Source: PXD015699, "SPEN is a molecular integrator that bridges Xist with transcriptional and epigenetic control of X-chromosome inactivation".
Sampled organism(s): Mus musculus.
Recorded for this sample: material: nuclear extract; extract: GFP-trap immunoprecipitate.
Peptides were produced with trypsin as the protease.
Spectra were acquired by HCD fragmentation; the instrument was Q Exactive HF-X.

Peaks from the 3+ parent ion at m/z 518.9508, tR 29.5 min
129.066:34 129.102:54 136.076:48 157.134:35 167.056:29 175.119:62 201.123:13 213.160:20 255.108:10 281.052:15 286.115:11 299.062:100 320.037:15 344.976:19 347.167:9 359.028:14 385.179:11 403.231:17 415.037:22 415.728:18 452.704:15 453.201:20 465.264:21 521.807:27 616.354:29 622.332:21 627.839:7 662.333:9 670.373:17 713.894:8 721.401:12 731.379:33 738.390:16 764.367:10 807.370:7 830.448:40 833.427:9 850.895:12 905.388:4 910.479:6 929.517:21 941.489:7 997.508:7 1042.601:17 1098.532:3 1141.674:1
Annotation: 175.12 y1 +R, 616.35 y5, 731.38 y6 +D, 830.45 y7 +V, 415.73 y7++, 929.52 y8 +V, 465.26 y8++, 1042.60 y9 +L, 521.81 y9++, 1141.67 y10 +V, 713.89 y13++ +GNN, 129.07 b2 +GA, 286.12 internal GNN
Rank 1: GAGNNVLVVDGQQKR (firm)
Molecular formula: C64H111N23O22 | Precursor mass error: +2.0 ppm | Share of listed intensity explained: 35% | Bonds covered: 8 of 14 | Source protein: Zinc finger MYM-type protein 2 (Zmym2, Q9CU65) | Precursor neutral mass: 1553.831 Da